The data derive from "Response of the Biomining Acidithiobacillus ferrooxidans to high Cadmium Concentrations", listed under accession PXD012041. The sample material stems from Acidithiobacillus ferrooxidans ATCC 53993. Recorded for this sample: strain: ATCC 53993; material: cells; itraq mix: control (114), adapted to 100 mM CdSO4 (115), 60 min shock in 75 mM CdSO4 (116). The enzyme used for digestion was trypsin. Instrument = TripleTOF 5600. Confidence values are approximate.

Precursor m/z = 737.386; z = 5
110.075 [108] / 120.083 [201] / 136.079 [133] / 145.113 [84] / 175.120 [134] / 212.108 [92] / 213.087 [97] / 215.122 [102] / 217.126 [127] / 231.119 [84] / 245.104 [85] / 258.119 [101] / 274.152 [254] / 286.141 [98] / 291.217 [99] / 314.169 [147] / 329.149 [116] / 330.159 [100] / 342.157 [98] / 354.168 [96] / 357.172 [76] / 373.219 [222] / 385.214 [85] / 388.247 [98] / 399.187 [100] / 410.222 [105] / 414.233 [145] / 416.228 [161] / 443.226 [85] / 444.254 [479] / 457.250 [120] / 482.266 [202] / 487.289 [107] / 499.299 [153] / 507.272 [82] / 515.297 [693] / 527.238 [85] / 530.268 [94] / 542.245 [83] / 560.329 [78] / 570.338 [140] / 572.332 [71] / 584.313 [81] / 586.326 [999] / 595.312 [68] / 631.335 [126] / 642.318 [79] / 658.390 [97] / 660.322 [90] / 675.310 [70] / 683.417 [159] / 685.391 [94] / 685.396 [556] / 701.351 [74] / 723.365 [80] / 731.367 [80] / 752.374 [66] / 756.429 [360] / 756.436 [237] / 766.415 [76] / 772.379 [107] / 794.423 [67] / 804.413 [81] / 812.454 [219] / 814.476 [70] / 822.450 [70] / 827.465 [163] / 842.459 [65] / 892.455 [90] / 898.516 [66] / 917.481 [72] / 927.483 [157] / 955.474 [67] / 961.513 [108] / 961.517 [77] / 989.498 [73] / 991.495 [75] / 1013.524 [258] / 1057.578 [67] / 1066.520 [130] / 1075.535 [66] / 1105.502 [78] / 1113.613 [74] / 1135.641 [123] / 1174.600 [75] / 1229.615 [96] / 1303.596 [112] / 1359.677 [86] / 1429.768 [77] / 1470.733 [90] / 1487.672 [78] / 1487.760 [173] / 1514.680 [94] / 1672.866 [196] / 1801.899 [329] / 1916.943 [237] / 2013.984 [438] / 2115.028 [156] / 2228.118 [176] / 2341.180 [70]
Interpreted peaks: 175.120 = y1, 499.299 = y4, 570.338 = y5, 683.417 = y6, 812.454 = y7, 927.483 = y8, 416.228 = y10(3+), 1487.760 = y13, 1672.866 = y15, 1801.899 = y16, 1916.943 = y17, 2013.984 = y18, 2115.028 = y19, 2228.118 = y20, 2341.180 = y21, 274.152 = b1, 373.219 = b2, 444.254 = b3, 515.297 = b4, 586.326 = b5, 685.396 = b6, 756.436 = b7, 827.465 = b8, 898.516 = b9, 1013.524 = b10, 385.214 = y3-NH3, 482.266 = y4-NH3, 1229.615 = y10-NH3, 1470.733 = y13-NH3, 892.455 = y16-H2O(2+), 213.087 = internal-PD, 314.169 = internal-DVV
Putative peptide: (+144.10)-EVAAAVAAADVVMILTPDEGQGALYRDEIAPNIR
Assignment confidence: very high, 99%
PTMs: an iTRAQ 4-plex tag on the N-terminus; Molecular formula: C158[13C]3H264N43[15N]O52S; Matched intensity: 54%; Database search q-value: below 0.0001; Order taken from the database: V11-M13, G20-Q21, G22-L24, Y25-R26, P31-I33